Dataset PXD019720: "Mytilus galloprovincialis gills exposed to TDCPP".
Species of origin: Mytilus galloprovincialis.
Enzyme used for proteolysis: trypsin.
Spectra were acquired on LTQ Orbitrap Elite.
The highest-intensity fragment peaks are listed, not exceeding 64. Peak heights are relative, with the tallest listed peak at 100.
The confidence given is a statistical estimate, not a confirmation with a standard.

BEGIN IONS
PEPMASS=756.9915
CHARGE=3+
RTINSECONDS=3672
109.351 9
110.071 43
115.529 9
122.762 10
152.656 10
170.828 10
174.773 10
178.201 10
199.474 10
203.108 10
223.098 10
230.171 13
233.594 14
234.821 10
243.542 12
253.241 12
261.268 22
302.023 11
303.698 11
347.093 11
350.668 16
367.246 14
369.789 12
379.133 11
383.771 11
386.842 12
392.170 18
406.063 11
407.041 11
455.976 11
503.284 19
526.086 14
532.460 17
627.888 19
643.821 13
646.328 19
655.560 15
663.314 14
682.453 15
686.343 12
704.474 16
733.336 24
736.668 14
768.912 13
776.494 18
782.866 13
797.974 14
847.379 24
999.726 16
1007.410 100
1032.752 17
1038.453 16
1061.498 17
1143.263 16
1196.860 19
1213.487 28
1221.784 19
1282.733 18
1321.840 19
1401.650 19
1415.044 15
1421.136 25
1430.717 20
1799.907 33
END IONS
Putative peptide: [+229.1629]-C[+57.0215]IC[+57.0215]M[+15.9949]VESHC[+57.0215]NNNIGC[+57.0215]R
Certainty: probable, 90%
Close rivals: n/a
Elemental formula: C84[13C]4H146N29[15N]O30S5; Monoisotopic mass: 2267.9529 Da; Backbone bonds with an ion: 7 of 15; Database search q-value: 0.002; Stretches of unproven order: C1-I2, M4-E6, S7-H8, N11-I13, G14-R16
Labelled peaks: imm. H = 110.071, intact tag = 230.171, y3 = 392.170, b2 = 503.284, b3 = 663.314, y6 = 733.336, y7 = 847.379, y8 = 1007.410, b6 = 1038.453, b7-CH4SO = 1061.498, y10-H2O = 1213.487